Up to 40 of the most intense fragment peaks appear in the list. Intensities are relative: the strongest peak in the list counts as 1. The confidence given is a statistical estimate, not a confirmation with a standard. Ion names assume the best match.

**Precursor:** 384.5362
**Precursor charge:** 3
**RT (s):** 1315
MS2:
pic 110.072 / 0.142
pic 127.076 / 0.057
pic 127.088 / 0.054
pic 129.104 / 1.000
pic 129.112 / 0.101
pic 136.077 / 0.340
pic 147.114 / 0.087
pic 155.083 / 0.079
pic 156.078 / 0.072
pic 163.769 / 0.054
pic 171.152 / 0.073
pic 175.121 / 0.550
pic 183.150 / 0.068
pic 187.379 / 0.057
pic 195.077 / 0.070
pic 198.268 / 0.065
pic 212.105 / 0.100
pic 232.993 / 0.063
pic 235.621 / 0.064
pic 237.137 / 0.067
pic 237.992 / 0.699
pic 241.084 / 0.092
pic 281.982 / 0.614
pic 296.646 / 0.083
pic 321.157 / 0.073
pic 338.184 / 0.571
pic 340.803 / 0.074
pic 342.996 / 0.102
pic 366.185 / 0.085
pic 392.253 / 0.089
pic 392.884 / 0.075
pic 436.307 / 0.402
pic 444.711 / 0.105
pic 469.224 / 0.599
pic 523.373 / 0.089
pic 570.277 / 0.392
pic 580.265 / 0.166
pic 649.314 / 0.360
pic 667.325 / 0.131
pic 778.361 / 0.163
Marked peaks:
  175.121 y1 +R
  338.184 y2 +Y
  469.224 y3 +M
  570.277 y4 +T
  667.325 y5 +P
  321.157 y2-NH3
  649.314 y5-H2O
  778.361 y6-H2O
  136.077 imm Y
Candidates, best first:
  VKQEPTMYR 0.99
Theoretical neutral mass: 1150.5805 Da | Share of listed intensity explained: 39% | Bond coverage: 5 of 8 | From protein: ETS translocation variant 5 (ETV5, P41161) | Taxon: Homo sapiens | Measured neutral mass: 1150.587 Da | Residues the ladder does not order: V1-E4

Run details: Taxon: Homo sapiens. Proteolysis: trypsin. The fragments were produced by HCD.